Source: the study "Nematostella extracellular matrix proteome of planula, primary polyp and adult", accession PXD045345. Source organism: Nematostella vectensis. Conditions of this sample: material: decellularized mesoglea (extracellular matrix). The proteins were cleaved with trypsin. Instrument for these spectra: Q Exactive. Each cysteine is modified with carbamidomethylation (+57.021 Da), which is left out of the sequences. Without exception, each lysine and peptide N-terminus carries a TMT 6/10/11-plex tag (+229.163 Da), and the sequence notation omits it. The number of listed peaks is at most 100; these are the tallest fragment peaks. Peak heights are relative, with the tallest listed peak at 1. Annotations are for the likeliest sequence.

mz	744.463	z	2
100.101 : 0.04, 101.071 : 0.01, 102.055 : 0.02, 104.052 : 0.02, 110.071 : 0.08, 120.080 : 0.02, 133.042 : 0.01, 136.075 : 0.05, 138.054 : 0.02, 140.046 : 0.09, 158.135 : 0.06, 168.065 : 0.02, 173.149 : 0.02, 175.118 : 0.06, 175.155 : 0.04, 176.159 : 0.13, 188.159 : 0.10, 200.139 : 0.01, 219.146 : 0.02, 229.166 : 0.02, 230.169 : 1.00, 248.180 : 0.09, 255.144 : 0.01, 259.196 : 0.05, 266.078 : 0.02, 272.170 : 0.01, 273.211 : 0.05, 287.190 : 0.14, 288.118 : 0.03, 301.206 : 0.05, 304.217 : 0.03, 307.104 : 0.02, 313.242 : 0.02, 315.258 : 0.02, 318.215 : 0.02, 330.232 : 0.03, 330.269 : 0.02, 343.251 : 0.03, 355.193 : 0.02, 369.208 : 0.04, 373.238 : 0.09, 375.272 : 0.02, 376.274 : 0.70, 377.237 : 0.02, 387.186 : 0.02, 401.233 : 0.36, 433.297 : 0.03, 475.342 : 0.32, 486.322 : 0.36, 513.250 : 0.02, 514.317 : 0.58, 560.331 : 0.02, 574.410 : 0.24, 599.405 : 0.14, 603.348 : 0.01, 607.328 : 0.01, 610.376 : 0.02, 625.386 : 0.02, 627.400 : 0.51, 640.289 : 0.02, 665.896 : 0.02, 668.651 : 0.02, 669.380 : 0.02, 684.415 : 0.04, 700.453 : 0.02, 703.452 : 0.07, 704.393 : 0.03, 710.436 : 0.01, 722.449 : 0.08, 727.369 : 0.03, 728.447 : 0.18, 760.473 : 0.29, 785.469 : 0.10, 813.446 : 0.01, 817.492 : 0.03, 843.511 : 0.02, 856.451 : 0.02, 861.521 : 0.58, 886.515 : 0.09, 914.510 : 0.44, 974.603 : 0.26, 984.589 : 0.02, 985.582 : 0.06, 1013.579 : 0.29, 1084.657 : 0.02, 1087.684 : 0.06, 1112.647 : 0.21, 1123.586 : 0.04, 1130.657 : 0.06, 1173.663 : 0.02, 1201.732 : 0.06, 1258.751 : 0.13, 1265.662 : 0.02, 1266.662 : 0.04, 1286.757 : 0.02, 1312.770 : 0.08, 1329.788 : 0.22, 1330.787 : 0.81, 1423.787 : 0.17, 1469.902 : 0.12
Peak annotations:
- imm. E, 102.06
- whole tag, 230.17
- a1, 259.20
- b1, 287.19
- int TGE, 288.12
- a2, 373.24
- y1, 376.27
- int TGEV, 387.19
- b2, 401.23
- y2, 475.34
- a3, 486.32
- b3, 514.32
- y3, 574.41
- a4, 599.41
- b4-17, 610.38
- b4, 627.40
- a5, 700.45
- y4, 703.45
- b5-18, 710.44
- b5, 728.45
- y5, 760.47
- b6, 785.47
- y6-18, 843.51
- y6, 861.52
- a7, 886.52
- b7, 914.51
- y7, 974.60
- a8, 985.58
- b8, 1013.58
- a9, 1084.66
- y8, 1087.68
- b9, 1112.65
- y9, 1201.73
What it could be:
- GNLITGEVVK (99%)
Share of listed intensity explained: 68% | Bond coverage: 9 of 9 | Observed mass: 1486.911 Da | Order not fixed by the main ion series: none